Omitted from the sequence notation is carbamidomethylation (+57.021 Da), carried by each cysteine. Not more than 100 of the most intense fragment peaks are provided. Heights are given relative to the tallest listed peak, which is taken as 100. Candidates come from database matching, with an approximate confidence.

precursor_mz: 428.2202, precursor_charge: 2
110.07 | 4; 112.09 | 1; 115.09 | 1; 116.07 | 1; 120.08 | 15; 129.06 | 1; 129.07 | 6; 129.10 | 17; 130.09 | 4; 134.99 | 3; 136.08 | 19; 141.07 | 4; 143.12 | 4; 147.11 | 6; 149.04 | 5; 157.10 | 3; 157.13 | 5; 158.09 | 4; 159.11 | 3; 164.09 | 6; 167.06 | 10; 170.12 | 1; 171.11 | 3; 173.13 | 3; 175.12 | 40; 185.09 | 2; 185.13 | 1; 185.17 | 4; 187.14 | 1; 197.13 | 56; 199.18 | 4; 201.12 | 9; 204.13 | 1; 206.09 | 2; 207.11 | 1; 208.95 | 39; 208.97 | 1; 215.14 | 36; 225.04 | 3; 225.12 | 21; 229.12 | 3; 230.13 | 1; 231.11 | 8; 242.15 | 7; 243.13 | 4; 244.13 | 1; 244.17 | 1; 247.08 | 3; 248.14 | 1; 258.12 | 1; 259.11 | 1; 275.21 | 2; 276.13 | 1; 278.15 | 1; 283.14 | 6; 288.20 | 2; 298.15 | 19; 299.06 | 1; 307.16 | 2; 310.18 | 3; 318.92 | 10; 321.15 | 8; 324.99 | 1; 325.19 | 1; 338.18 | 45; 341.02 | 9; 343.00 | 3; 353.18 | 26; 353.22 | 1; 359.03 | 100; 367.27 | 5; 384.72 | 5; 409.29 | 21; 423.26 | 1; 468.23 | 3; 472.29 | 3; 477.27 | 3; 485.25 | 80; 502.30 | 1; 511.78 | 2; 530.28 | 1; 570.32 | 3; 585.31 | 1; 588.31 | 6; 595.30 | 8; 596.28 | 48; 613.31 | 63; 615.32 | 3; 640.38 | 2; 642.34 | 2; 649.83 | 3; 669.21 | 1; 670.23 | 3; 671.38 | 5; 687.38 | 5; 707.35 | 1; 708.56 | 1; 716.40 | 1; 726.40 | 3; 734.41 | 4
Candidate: ELQFYR (firm)
Modified residues: none
Molecular formula: C40H58N10O11
Theoretical neutral mass: 854.4287 Da
Precursor mass error: -3.3 ppm
Matched intensity: 47%
Backbone bonds with an ion: 5 of 5
Source protein: Oligoribonuclease, mitochondrial (REXO2, Q9Y3B8)
Residues the ladder does not order: none
Fragment assignments:
ion	m/z
y1	175.12
y2	338.18
y3	485.25
y4	613.31
y4^2	307.16
y5	726.40
b2	243.13
y1-NH3	158.09
y2-NH3	321.15
y3-NH3	468.23
y4-H2O	595.30
y4-NH3	596.28
b2-H2O	225.12
b3-H2O	353.18
a2	215.14
int(LQ)	242.15
int(QF-CO)	248.14
int(QF)	276.13
imm R-NH3	112.09
imm F	120.08
imm Y	136.08

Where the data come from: Sample: Homo sapiens. The enzyme used for digestion was trypsin. Fragmentation method: HCD.